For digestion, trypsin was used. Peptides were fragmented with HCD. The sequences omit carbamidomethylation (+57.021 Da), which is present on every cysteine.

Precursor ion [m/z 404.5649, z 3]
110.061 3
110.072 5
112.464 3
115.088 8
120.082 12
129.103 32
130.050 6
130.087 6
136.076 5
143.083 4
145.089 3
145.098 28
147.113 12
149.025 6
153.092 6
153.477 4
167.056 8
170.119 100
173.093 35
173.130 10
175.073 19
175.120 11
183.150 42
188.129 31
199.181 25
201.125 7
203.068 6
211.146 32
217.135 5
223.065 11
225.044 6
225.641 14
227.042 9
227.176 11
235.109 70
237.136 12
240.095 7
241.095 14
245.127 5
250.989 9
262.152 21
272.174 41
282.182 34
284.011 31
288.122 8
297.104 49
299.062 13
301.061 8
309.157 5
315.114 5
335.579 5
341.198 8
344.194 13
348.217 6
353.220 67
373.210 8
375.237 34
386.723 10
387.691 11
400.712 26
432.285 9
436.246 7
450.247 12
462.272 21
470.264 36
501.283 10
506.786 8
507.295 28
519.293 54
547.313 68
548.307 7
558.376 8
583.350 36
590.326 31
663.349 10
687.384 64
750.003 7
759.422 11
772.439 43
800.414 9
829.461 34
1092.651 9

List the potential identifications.
ATPLAAPAGSLSR (confident, 99%)

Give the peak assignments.
175.120: y1; 262.152: y2; 375.237: y3; 462.272: y4; 519.293: y5; 590.326: y6; 687.384: y7; 344.194: y7^2; 829.461: y9; 173.093: b2; 245.127: y2-NH3; 501.283: y5-H2O; 507.295: b6-H2O; 145.098: a2; 282.182: internal PLA; 353.220: internal PLAA

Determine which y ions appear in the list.
y1, y2, y3, y4, y5, y6, y7 and y9.

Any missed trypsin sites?
Zero.

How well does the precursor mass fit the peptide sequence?
Error in ppm: +4.8 (calculated m/z 404.5629).